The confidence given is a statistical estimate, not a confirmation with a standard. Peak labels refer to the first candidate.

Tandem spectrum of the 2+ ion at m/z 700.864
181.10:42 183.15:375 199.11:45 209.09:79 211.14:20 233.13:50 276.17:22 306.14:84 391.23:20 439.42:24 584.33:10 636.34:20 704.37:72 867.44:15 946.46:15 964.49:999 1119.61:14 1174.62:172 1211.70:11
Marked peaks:
276.17 → y2
704.37 → y5
867.44 → y6
964.49 → y7
1174.62 → y9
636.34 → y10++
209.09 → b2-H2O
306.14 → b3-H2O
199.11 → a2
183.15 → internal PI-CO
211.14 → internal PI
Top candidate: EPPIPYWLETR (0.99)
Modified residues: none; Formula: C67H97N15O18; Monoisotopic mass: 1399.7136 Da; Intensity explained: 91%; Cleavages seen: 6 of 10; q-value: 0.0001; Measured neutral mass: 1399.713 Da; Residues whose order the peaks leave open: P3-I4, W7-E9, T10-R11

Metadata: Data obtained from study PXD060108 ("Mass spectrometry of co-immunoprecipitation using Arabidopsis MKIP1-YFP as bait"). The sample derives from Arabidopsis thaliana. Experimental condition: strain: Col-0; extract: anti-YFP co-immunoprecipitate. The protease here was trypsin. Source instrument: Q Exactive. The software merged each recognised isotope cluster into one peak at charge 1.